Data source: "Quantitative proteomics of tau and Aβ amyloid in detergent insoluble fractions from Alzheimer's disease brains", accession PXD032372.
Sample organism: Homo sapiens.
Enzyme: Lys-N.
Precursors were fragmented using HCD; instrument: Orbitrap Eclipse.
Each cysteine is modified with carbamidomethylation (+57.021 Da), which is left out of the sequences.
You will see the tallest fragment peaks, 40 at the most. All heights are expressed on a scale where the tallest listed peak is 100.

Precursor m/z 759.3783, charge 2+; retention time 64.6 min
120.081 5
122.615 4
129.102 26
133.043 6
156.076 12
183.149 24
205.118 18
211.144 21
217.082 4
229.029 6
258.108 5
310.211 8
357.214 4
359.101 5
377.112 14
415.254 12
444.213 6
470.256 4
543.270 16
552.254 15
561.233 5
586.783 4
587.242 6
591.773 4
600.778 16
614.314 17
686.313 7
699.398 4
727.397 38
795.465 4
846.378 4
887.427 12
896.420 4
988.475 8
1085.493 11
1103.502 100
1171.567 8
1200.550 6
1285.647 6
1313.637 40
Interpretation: KEVGEAICTDPLVS (high)
Mods: only the fixed ones; Theoretical neutral mass: 1516.7443 Da; Mass error: -1.5 ppm; Intensity explained: 81%; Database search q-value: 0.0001; Protein: Succinate-semialdehyde dehydrogenase, mitochondrial (ALDH5A1, P51649); Residues: 265-278; Protein's organism: Homo sapiens; Stretches of unproven order: K1-V3, G4-E5, V13-S14
Fragment assignments: 133.043 Imm-C(cam); 183.149 int. PL-CO; 205.118 y2; 211.144 int. PL; 217.082 int. TD; 258.108 int. GEA; 310.211 int. PLV; 357.214 b3; 359.101 int. CTD-H2O; 377.112 int. CTD; 415.254 y4; 444.213 b8++; 543.270 b5; 552.254 b10++; 591.773 b11-H2O++; 600.778 b11++; 614.314 b6; 699.398 a7; 727.397 b7; 887.427 b8; 988.475 b9; 1085.493 b10-H2O; 1103.502 b10; 1200.550 b11; 1285.647 a12; 1313.637 b12